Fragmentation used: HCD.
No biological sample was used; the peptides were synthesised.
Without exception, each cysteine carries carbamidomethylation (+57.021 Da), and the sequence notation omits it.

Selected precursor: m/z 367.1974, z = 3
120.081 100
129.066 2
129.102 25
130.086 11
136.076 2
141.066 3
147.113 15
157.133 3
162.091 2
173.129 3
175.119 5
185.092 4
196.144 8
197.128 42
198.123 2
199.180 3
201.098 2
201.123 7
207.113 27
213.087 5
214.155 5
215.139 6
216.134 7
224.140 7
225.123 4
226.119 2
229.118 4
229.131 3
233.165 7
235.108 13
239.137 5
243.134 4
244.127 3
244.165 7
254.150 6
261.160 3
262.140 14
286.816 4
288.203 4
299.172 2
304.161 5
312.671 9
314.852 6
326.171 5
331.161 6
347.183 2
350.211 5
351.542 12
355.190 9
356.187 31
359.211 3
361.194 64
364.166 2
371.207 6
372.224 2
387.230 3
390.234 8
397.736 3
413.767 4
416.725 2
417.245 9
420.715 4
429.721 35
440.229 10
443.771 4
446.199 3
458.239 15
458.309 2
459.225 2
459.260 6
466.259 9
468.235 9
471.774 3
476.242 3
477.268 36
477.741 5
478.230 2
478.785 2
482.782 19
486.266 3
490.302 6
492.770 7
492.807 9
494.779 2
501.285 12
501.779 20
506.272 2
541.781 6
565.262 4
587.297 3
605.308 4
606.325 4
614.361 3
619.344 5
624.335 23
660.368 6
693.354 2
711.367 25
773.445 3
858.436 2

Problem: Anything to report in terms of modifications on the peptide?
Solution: No.

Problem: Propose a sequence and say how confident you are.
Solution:
  QLFSFSKDK: 0.99

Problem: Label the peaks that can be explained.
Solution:
imm F	120.081
p-H2O+++	361.194
y(4)	477.268
y(7)++	429.721
y(6)++	356.187
int. FS-CO	207.113
y(6)	711.367
y(1)-H2O	129.102
y(5)	624.335
b(4)-H2O	458.239
y(1)	147.113
y(2)	262.140
int. FS	235.108
y(1)-NH3	130.086
y(5)++	312.671
b(8)-H2O++	468.235
y(3)	390.234
int. SK	216.134
int. LF-CO	233.165
b(2)-H2O	224.140
b(3)-H2O	371.207
y(4)-H2O	459.260
int. SKD	331.161
a(2)	214.155
y(4)++	239.137
y(5)-NH3++	304.161
y(7)-H2O++	420.715
b(2)-NH3	225.123
y(5)-H2O	606.325
y(7)+++	286.816
b(5)-H2O	605.308
y(2)-H2O	244.127
int. LF	261.160
y(8)++	486.266
y(6)-H2O++	347.183
y(3)-H2O	372.224
int. FSKD	478.230
y(6)-H2O	693.354
y(7)	858.436
int. SK-H2O	198.123
b(4)-NH3	459.225